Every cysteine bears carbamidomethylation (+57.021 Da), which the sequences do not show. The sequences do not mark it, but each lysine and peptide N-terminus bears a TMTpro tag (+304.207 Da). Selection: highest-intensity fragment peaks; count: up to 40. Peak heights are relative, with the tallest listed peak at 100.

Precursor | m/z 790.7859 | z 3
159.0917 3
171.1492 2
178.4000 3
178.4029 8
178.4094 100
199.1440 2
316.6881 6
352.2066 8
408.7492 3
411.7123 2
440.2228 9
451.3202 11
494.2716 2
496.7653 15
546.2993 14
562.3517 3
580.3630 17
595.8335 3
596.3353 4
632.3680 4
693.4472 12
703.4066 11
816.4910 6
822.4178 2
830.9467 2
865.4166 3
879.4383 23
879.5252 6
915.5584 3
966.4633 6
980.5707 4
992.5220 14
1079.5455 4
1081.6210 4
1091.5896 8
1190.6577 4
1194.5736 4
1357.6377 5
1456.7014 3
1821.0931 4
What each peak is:
  451.3202 y1
  580.3630 y2
  693.4472 y3
  879.5252 y4
  980.5707 y5
  1081.6210 y6
  822.4178 b5
  879.4383 b6
  992.5220 b7
  1091.5896 b8
  1190.6577 b9
  562.3517 y2-H2O
  159.0917 imm. W
Interpretation: SETAEGIVVVTTWIEK
Reliability: 0.99
Modifications: only the fixed ones
Elemental formula: C95[13C]14H178N20[15N]4O33
Precursor mass error: +0.8 ppm
Intensity explained: 32%
Backbone bonds with an ion: 11 of 15
Species: Homo sapiens
Precursor neutral mass: 2369.336 Da

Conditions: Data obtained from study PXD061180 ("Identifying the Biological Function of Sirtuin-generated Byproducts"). In terms of species, the sample is from Homo sapiens. Experimental condition: strain: HCT116; material: cell lysate; extract: soluble fraction after 48-58 °C heat gradient; multiplexed treatments: water control, O-acetyl-ADP-ribose, ADP-ribose, nicotinamide, NAD, AMP (1 mM each). Proteins were cut into peptides with trypsin. Spectra from Orbitrap Fusion Lumos, fragmentation method HCD.